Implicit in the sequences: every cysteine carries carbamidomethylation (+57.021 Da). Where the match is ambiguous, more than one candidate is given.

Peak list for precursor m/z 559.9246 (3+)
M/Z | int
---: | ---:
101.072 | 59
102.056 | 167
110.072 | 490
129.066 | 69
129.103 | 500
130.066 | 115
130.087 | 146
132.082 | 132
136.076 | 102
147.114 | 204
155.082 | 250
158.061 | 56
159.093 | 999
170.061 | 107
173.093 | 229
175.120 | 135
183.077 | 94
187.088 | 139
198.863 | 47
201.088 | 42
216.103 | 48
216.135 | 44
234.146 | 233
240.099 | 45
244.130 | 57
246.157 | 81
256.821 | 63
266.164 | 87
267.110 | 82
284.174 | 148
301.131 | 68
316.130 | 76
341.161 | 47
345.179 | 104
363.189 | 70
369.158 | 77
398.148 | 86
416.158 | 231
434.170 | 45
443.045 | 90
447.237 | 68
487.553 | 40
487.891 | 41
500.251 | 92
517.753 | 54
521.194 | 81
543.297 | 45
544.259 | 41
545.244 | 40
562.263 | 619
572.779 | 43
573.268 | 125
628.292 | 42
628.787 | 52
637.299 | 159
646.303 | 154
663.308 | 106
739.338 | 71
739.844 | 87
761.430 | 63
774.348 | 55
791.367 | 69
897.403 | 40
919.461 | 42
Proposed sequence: EAWEQDKQYHESK
Confidence: very high
Could also be: none
Monoisotopic mass: 1676.7431 Da
Precursor mass error: +5.3 ppm
Bond coverage: 10 of 12
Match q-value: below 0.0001
Protein match: Mss51p (MSS51, A0A1D8PU44)
Residues: 91-103
Measured neutral mass: 1676.752 Da
What each peak is: 101.072 [imm. Q]; 102.056 [a1]; 110.072 [imm. H]; 129.103 [y1-H2O]; 130.087 [y1-NH3]; 136.076 [imm. Y]; 147.114 [y1]; 159.093 [imm. W]; 173.093 [a2]; 183.077 [b2-H2O]; 201.088 [b2]; 216.135 [y2-H2O]; 234.146 [y2]; 244.130 [DK internal]; 267.110 [HE internal]; 301.131 [YH internal]; 316.130 [WE internal]; 345.179 [y3-H2O]; 363.189 [y3]; 369.158 [b3-H2O]; 500.251 [y4]; 517.753 [y8 2+]; 572.779 [y9-H2O 2+]; 573.268 [y9-NH3 2+]; 637.299 [y10-H2O 2+]; 646.303 [y10 2+]; 663.308 [y5]; 739.338 [y11 2+]; 739.844 [y11 2+ isotope]; 774.348 [y6-NH3]; 791.367 [y6]; 919.461 [y7]

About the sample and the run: Species of origin: Candida albicans. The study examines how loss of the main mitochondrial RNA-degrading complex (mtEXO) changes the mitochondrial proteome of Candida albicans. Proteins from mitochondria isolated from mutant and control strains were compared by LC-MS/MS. Recorded for this sample: material: isolated mitochondria; extract: FASP trypsin digest. Digestion of the proteins employed trypsin. The spectra come from LTQ Orbitrap Elite, and fragmentation was by HCD.